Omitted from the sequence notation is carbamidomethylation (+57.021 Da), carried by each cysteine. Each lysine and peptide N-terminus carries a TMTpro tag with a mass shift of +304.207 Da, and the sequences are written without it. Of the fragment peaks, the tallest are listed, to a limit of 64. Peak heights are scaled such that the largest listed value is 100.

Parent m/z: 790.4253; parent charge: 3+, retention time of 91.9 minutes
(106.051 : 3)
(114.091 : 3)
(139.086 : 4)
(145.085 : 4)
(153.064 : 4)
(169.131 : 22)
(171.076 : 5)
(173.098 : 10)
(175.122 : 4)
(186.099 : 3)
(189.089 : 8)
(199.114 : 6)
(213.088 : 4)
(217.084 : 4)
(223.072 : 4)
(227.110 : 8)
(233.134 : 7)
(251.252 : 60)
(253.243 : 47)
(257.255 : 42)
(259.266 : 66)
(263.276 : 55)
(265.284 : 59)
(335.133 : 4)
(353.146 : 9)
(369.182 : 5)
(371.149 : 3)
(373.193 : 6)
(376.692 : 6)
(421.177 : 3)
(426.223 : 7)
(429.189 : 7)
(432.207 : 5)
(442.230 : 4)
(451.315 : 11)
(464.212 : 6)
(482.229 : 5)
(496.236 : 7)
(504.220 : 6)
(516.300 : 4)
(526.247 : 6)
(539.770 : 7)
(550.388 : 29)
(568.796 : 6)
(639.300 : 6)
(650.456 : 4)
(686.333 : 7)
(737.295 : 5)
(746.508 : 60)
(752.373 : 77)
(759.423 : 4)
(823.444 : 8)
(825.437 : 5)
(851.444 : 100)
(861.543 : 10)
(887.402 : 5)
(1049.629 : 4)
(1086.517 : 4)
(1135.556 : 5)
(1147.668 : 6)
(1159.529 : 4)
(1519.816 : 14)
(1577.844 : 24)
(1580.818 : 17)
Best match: TSSGDVPEGSVSTDPVVK
Confidence: highly likely, 90%
Modifications: only the fixed ones
Molecular formula: C89[13C]14H171N21[15N]4O37
Matched intensity: 32%
Backbone bonds with an ion: 6 of 17
Order taken from the database: T1-D5, P7-T13, P15-V16
Peak assignments:
451.315: y1 +K
550.388: y2 +V
746.508: y4 +PV
861.543: y5 +D
752.373: b5
851.444: b6 +V
516.300: y7-H2O^2
823.444: a6

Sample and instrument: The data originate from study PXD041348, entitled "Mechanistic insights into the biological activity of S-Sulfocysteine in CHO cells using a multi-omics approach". The specimen is from Cricetulus griseus. Sample details: run type: fraction series; strain: CHO-K1 GS; material: cells; extract: tryptic peptides, high pH reversed-phase fraction; fraction: fraction 1. Protease: trypsin. Instrument for these spectra: timsTOF Pro.